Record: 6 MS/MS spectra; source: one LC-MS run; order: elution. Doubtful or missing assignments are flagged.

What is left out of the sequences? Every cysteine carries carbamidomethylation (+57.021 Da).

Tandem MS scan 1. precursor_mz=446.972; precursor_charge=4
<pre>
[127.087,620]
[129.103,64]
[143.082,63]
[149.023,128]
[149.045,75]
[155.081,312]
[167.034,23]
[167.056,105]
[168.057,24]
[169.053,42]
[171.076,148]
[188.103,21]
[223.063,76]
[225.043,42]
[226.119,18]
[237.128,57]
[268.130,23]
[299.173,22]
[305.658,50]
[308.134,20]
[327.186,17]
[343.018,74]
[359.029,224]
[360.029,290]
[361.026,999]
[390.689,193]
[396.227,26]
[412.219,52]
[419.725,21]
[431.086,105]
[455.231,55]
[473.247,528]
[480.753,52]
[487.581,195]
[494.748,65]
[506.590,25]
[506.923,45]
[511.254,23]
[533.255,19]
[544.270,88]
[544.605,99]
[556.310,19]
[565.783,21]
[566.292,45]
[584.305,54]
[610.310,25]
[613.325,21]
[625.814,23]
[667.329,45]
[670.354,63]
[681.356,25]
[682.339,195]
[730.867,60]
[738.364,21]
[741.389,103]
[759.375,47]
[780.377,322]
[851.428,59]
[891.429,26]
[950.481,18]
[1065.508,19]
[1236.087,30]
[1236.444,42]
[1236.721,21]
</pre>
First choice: GPP(+15.99)GPP(+15.99)GKDGLP(+15.99)GHP(+15.99)GQR [0.70]
Measured neutral mass: 1783.859 Da
Ion assignments: 127.087 -> a2+, 143.082 -> int(P(+15.99)G-CO), 155.081 -> b2+, 171.076 -> int(P(+15.99)G), 237.128 -> y4++, 268.130 -> b3+, 299.173 -> int(P(+15.99)GK), 305.658 -> y5++, 308.134 -> int(P(+15.99)GH), 390.689 -> y7++, 396.227 -> int(PP(+15.99)GK), 455.231 -> y13+++, 473.247 -> y4+, 487.581 -> y14+++, 506.590 -> y15+++, 506.923 -> y15+++ M+1, 511.254 -> int(PP(+15.99)GKD), 533.255 -> y10++, 544.270 -> y16+++, 544.605 -> y16+++ M+1, 566.292 -> int(P(+15.99)GPP(+15.99)GK), 584.305 -> int(P(+15.99)GKDGL), 610.310 -> y5+, 625.814 -> y12++, 667.329 -> y6+, 682.339 -> y13++, 730.867 -> y14++, 759.375 -> y15++, 780.377 -> y7+, 950.481 -> y9+, 1065.508 -> y10+

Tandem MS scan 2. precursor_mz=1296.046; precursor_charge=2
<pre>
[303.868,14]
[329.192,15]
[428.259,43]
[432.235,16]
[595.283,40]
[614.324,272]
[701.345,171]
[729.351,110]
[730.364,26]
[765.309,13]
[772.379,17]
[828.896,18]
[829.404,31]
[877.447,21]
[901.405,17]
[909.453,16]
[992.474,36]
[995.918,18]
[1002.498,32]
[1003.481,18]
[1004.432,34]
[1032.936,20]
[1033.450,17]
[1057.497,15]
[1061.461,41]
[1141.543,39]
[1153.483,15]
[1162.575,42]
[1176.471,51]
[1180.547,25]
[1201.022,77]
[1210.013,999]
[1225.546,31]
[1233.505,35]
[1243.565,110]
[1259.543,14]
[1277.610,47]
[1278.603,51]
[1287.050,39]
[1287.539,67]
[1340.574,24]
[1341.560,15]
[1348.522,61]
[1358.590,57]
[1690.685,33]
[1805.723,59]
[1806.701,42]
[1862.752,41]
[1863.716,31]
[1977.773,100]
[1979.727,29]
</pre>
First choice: GDP(+15.99)GPSGPP(+15.99)GPP(+15.99)GDDGERGDDGEVGPR [0.30]
Measured neutral mass: 2590.077 Da
Ion assignments: 329.192 -> y3+, 428.259 -> y4+, 614.324 -> y6+, 729.351 -> y7+, 901.405 -> y9+, 995.918 -> y20-NH3++, 1004.432 -> y20++, 1032.936 -> y21++, 1033.450 -> a12+, 1057.497 -> y10+, 1061.461 -> b12+, 1153.483 -> y24++, 1201.022 -> y25-H2O++, 1210.013 -> y25++, 1225.546 -> y12-H2O+, 1233.505 -> b14+, 1243.565 -> y12+, 1287.050 -> precursor-H2O++, 1287.539 -> precursor-NH3++, 1340.574 -> y13-H2O+, 1341.560 -> y13-NH3+, 1348.522 -> b15+, 1358.590 -> y13+, 1690.685 -> b18+, 1862.752 -> b20+, 1977.773 -> b21+

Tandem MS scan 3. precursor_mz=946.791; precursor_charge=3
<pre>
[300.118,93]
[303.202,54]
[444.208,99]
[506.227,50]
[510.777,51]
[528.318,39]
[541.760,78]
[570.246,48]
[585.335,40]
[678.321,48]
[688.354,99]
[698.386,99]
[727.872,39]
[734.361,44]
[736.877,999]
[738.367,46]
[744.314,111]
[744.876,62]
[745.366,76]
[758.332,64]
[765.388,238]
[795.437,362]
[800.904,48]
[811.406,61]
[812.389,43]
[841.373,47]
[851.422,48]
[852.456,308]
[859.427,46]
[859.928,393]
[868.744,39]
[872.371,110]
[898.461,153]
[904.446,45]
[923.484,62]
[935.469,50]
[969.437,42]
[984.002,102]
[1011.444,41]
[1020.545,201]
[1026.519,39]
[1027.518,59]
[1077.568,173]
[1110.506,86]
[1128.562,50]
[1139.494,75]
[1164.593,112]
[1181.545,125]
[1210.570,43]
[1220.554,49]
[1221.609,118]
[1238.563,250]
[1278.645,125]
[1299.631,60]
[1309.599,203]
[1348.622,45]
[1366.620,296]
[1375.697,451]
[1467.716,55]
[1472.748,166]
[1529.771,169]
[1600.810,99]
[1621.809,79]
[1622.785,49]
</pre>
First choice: GAP(+15.99)GEKGEGGP(+15.99)P(+15.99)GVAGPPGGSGPAGPP(+15.99)GPQGVK [0.60]
Measured neutral mass: 2837.351 Da
Ion assignments: 300.118 -> int(P(+15.99)GE), 303.202 -> y3+, 444.208 -> int(EKGE), 510.777 -> y11++, 528.318 -> y5+, 570.246 -> b13++, 585.335 -> y6+, 688.354 -> y16++, 698.386 -> y7+, 727.872 -> y17-H2O++, 736.877 -> y17++, 765.388 -> y18++, 795.437 -> y8+, 800.904 -> y19++, 852.456 -> y9+, 935.469 -> y22++, 1020.545 -> y11+, 1077.568 -> y12+, 1139.494 -> b13+, 1164.593 -> y13+, 1210.570 -> a14+, 1220.554 -> b14-H2O+, 1238.563 -> b14+, 1278.645 -> y15+, 1309.599 -> b15+, 1348.622 -> b16-H2O+, 1366.620 -> b16+, 1375.697 -> y16+, 1472.748 -> y17+, 1529.771 -> y18+, 1600.810 -> y19+

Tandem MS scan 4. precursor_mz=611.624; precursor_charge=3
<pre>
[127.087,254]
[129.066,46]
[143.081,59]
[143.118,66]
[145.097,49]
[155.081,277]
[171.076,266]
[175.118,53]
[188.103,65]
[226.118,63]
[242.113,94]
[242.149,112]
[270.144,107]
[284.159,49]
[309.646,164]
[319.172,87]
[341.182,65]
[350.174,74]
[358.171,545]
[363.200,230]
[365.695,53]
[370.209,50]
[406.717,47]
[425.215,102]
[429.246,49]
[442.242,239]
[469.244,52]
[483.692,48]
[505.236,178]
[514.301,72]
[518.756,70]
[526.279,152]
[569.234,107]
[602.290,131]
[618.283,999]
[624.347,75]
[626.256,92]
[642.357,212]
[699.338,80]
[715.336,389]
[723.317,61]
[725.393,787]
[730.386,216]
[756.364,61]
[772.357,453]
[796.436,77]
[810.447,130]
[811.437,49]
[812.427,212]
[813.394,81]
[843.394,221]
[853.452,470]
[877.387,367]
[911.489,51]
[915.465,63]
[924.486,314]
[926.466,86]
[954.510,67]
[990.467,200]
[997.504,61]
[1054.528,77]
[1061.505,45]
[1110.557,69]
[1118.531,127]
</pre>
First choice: GP(+15.99)P(+15.99)GPMGPPGLAGPP(+15.99)GESGR [0.25]; else GPP(+15.99)GP(+15.99)MGPPGLAGPP(+15.99)GESGR [0.25]; else GPP(+15.99)GPM(+15.99)GPPGLAGPP(+15.99)GESGR [0.15]
Measured neutral mass: 1831.850 Da
Ion assignments (first sequence): 127.087 -> int(GP-CO), 129.066 -> int(AG), 143.081 -> a2+, 155.081 -> int(GP), 171.076 -> b2+, 175.118 -> y1+, 226.118 -> int(AGP), 242.149 -> int(GLA), 309.646 -> y6++, 319.172 -> y3+, 358.171 -> y7++, 505.236 -> y5+, 569.234 -> b6+, 618.283 -> y6+, 626.256 -> b7+, 715.336 -> y7+, 723.317 -> b8+, 772.357 -> y8+, 843.394 -> y9+, 877.387 -> b10+, 990.467 -> b11+, 1061.505 -> b12+, 1110.557 -> y12+, 1118.531 -> b13+

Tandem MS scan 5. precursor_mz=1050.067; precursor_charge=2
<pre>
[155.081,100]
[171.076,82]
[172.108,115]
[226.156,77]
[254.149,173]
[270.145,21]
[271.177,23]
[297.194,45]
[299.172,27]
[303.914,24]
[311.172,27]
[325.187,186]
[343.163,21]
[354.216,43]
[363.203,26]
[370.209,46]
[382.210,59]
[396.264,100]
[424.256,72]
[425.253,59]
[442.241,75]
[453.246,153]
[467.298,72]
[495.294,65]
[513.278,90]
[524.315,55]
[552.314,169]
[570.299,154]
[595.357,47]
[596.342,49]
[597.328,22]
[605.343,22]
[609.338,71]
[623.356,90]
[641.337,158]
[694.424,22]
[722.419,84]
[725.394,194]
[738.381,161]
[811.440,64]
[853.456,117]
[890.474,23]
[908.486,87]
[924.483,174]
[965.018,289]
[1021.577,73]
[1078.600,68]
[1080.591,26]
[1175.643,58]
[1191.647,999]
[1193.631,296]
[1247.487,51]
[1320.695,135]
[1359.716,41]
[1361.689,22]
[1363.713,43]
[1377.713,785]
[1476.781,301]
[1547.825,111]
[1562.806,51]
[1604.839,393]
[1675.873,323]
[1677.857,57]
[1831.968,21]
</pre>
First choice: GLPGVAGAVGEP(+15.99)GPLGIAGPP(+15.99)GAR [0.70]
Measured neutral mass: 2098.119 Da
Ion assignments: 155.081 -> int(PG), 171.076 -> int(P(+15.99)G), 254.149 -> int(PGV), 297.194 -> a4+, 299.172 -> int(VAGA), 325.187 -> b4+, 382.210 -> int(PGVAG), 396.264 -> a5+, 424.256 -> b5+, 453.246 -> int(PGVAGA), 467.298 -> a6+, 495.294 -> b6+, 513.278 -> y5+, 552.314 -> b7+, 570.299 -> y6+, 595.357 -> a8+, 605.343 -> b8-H2O+, 623.356 -> b8+, 641.337 -> y7+, 694.424 -> a9+, 722.419 -> b9+, 811.440 -> y9+, 890.474 -> b11-H2O+, 908.486 -> b11+, 965.018 -> y22++, 1021.577 -> y11+, 1078.600 -> y12+, 1191.647 -> y13+, 1320.695 -> y14+, 1377.713 -> y15+, 1476.781 -> y16+, 1547.825 -> y17+, 1604.839 -> y18+, 1675.873 -> y19+, 1831.968 -> y21+

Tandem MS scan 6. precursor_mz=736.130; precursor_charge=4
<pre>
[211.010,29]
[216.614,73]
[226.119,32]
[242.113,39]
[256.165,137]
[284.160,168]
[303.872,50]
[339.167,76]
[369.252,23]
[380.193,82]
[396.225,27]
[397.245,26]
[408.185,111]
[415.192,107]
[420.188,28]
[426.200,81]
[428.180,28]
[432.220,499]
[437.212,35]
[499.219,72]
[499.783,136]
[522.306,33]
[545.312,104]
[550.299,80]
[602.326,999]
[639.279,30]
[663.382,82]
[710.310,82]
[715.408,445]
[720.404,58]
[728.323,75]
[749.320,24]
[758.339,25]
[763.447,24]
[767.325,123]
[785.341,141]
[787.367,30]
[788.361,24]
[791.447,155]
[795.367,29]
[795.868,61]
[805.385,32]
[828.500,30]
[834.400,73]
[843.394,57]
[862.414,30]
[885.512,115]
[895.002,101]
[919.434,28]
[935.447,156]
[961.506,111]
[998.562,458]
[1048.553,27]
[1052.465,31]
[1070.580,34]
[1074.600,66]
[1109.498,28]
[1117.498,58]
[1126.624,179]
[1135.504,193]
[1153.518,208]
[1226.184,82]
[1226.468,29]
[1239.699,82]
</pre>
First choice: GPSGEAGTAGPP(+15.99)GTPGPQGLLGAP(+15.99)GILGLP(+15.99)GSR [0.70]
Measured neutral mass: 2940.491 Da
Ion assignments: 216.614 -> y4++, 226.119 -> int(PQ), 242.113 -> b3+, 284.160 -> int(P(+15.99)GI), 339.167 -> int(AGPP(+15.99)), 380.193 -> int(PGPQ), 396.225 -> int(PQGL), 397.245 -> int(P(+15.99)GIL), 415.192 -> y4-NH3+, 426.200 -> int(P(+15.99)GTPG), 428.180 -> b5+, 432.220 -> y4+, 437.212 -> int(PGPQG), 499.219 -> b6+, 499.783 -> y10++, 545.312 -> y5+, 550.299 -> int(PGPQGL), 602.326 -> y6+, 639.279 -> b8-H2O+, 710.310 -> b9-H2O+, 715.408 -> y7+, 728.323 -> b9+, 767.325 -> b10-H2O+, 785.341 -> b10+, 828.500 -> y8+, 885.512 -> y9+, 895.002 -> y19++, 998.562 -> y10+, 1052.465 -> b13+, 1070.580 -> y23-NH3++, 1126.624 -> y12+, 1135.504 -> b14-H2O+, 1153.518 -> b14+, 1239.699 -> y13+

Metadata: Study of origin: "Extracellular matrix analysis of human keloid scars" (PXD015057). Organism(s): Homo sapiens. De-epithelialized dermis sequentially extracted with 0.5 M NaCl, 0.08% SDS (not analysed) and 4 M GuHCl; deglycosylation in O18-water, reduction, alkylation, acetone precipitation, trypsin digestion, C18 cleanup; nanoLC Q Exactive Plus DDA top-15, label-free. Sample conditions: material: dermis (de-epithelialized skin); extract: 4 M guanidine hydrochloride (integral ECM fraction). Protease for the digest: trypsin.